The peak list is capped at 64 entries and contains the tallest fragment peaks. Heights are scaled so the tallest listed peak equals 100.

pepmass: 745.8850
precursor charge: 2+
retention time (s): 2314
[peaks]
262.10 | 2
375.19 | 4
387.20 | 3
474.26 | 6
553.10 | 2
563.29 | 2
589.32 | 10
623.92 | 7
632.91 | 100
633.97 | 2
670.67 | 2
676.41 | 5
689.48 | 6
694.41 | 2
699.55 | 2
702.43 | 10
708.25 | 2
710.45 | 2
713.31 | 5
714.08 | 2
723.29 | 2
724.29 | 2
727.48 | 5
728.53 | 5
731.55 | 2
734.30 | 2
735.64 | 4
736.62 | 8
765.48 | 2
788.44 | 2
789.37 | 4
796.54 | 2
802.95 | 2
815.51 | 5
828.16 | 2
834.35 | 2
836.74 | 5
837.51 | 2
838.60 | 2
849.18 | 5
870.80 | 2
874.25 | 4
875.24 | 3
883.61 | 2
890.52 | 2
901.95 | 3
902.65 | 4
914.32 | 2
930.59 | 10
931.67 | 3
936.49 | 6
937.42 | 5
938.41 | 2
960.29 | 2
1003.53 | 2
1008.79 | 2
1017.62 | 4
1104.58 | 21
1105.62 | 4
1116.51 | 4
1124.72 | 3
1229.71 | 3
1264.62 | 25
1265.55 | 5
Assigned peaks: 375.19 = y3, 474.26 = y4, 589.32 = y5, 702.43 = y6, 815.51 = y7, 930.59 = y8, 1104.58 = y9, 1264.62 = y10, 632.91 = y10^2, 689.48 = y11^2, 387.20 = b3, 676.41 = b5, 789.37 = b6, 1017.62 = b8, 1116.51 = b9, 1229.71 = b10, 931.67 = y8+i, 1105.62 = y9+i, 1265.55 = y10+i
Best hit: LIC(+57.02)C(+71.04)DILDVLDK (probable, 90%)
Chemical formula: C64H111N15O21S2; Matched intensity: 64%; Bond coverage: 10 of 11; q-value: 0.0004; Source protein: 14-3-3 protein epsilon (YWHAE, P62258); Protein positions: 95-106; Organism: Homo sapiens; Measured neutral mass: 1489.755 Da; Residues whose order the peaks leave open: D11-K12

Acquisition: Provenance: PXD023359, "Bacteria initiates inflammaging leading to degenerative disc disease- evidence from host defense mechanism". This one is from Homo sapiens. The peptides result from digestion with trypsin. Spectra from LTQ Orbitrap Velos, fragmentation method CID. Fragment masses are of low resolution, good to about 0.5 m/z.